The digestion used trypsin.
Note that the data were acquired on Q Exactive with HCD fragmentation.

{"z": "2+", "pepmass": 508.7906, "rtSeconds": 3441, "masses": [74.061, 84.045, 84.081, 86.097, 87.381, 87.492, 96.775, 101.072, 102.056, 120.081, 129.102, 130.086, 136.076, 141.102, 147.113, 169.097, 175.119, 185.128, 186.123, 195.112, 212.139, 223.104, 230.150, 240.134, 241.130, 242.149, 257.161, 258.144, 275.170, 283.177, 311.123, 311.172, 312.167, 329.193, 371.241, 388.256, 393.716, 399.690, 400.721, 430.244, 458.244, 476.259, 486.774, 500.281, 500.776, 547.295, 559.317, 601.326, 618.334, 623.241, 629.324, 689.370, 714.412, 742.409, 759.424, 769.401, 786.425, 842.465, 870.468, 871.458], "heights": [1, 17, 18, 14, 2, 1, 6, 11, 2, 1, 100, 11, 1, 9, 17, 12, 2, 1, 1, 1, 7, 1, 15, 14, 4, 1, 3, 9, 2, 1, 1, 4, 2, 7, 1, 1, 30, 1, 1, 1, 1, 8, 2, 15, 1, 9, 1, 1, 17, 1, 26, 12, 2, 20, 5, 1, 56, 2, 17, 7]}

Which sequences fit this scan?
{"TRLEELQK": 0.99}

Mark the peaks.
129.102 → y1-H2O
629.324 → b5
742.409 → b6
84.081 → immonium K-NH3
870.468 → b7
147.113 → y1
84.045 → immonium E-H2O
500.281 → b4
86.097 → immonium L/I
130.086 → y1-NH3
101.072 → immonium Q
258.144 → y2-NH3
871.458 → b7+i
759.424 → y6
241.130 → b2-NH3
257.161 → y2-H2O
275.170 → y2
714.412 → a6
842.465 → a7
102.056 → immonium E
388.256 → y3
601.326 → a5
371.241 → b3
74.061 → a1

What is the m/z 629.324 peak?
What appears at m/z 629.324 is b5, namely the first 5 residues (TRLEE), charge 1+.

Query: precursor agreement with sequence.
Theoretical m/z = 508.7904, thus error = +0.4 ppm.